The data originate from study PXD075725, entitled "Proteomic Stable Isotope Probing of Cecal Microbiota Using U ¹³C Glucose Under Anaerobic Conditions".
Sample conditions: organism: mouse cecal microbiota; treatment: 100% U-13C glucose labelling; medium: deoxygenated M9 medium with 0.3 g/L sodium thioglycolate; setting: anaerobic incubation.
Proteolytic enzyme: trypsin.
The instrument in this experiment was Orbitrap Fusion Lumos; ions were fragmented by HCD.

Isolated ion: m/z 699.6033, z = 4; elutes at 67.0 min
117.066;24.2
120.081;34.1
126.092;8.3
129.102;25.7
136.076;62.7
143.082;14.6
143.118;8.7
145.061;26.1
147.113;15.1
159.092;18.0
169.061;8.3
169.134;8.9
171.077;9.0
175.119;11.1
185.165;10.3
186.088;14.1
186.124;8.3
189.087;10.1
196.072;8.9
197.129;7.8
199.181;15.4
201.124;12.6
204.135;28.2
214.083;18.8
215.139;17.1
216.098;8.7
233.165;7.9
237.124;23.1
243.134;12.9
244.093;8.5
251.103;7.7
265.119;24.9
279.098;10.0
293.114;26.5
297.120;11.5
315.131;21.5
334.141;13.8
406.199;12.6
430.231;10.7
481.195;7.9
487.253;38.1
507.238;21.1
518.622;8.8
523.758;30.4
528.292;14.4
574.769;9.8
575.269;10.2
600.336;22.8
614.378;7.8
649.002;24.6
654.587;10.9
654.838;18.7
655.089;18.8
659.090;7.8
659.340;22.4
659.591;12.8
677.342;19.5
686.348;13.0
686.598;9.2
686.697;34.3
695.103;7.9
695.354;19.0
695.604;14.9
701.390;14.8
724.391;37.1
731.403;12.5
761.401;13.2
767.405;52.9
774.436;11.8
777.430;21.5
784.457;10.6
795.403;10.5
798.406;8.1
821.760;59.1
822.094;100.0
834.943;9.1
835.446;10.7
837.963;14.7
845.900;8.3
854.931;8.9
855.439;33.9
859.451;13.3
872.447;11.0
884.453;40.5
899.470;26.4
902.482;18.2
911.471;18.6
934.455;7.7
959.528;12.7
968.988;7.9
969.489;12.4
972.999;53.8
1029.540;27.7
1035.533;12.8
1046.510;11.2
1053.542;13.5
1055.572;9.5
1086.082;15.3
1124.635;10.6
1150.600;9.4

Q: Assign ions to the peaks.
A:
imm. Y	136.076
y17²⁺	972.999
y20³⁺	767.405
y23³⁺	884.453
y5	487.253
y19³⁺	724.391
y18³⁺	686.697
imm. F	120.081
y22³⁺	855.439
y2	204.135
y18²⁺	1029.540
int YE	293.114
b2	145.061
y1-H2O	129.102
int TY	265.119
y17³⁺	649.002
a2	117.066
int TY-CO	237.124
y6	600.336
y14²⁺	777.430
b4-H2O	315.131
precursor-NH3⁴⁺	695.354
b3-H2O	214.083
int EL-CO	215.139
y19²⁺	1086.082
y1	147.113
precursor-NH3⁴⁺ isotope	695.604
int EL	243.134
int YEL	406.199
y15²⁺ isotope	835.446
y4	430.231
y11	1124.635
y8	784.457
int ST	189.087
y20²⁺	1150.600
y15²⁺	834.943
int ST-H2O	171.077
y14³⁺	518.622
y2-H2O	186.124
precursor-H2O⁴⁺	695.103
int STYE	481.195

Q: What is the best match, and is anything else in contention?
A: {"GSSTYELIFEDC(cam)RIPKDALLGPEGK": "99%"}

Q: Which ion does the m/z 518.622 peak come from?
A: m/z 518.622: y14³⁺, the last 14 residues (CRIPKDALLGPEGK), charge 3+.

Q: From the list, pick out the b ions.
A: b2.

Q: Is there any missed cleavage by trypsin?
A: 2 (after R13 and K16).